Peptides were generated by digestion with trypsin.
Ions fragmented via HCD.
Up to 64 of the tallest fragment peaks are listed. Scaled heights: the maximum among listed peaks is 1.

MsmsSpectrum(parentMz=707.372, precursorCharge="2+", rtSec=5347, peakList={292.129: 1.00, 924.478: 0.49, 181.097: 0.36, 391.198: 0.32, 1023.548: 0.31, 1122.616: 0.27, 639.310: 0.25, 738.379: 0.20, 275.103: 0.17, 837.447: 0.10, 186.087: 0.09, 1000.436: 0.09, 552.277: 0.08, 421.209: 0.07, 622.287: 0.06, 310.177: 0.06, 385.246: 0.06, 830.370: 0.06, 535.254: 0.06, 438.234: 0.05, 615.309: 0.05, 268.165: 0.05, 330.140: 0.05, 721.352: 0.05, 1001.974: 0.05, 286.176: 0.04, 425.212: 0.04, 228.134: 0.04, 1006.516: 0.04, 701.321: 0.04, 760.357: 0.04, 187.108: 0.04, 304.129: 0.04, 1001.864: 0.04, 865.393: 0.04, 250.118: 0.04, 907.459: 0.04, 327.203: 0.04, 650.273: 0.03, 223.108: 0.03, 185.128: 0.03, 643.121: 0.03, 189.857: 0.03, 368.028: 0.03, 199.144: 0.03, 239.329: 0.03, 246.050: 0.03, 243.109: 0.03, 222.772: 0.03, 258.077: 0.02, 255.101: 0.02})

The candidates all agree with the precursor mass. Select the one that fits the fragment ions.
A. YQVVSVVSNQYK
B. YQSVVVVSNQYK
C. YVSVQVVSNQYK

A: YQVVSVVSNQYK.

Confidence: confident, 99%
Ion assignments: 292.13 (b2), 924.48 (y8), 391.20 (b3), 1023.55 (y9), 1122.62 (y10), 639.31 (y5), 738.38 (y6), 275.10 (b2-NH3), 837.45 (y7), 552.28 (y4), 421.21 (y3-NH3), 622.29 (y5-NH3), 310.18 (y2), 385.25 (internal-VVSV), 535.25 (y4-NH3), 438.23 (y3), 268.17 (internal-VVS-H2O), 330.14 (internal-SNQ), 721.35 (y6-NH3), 286.18 (internal-VVS), 228.13 (internal-QV), 1006.52 (y9-NH3), 187.11 (internal-VS), 907.46 (y8-NH3), 327.20 (internal-QVV), 199.14 (internal-VV), 243.11 (internal-NQ)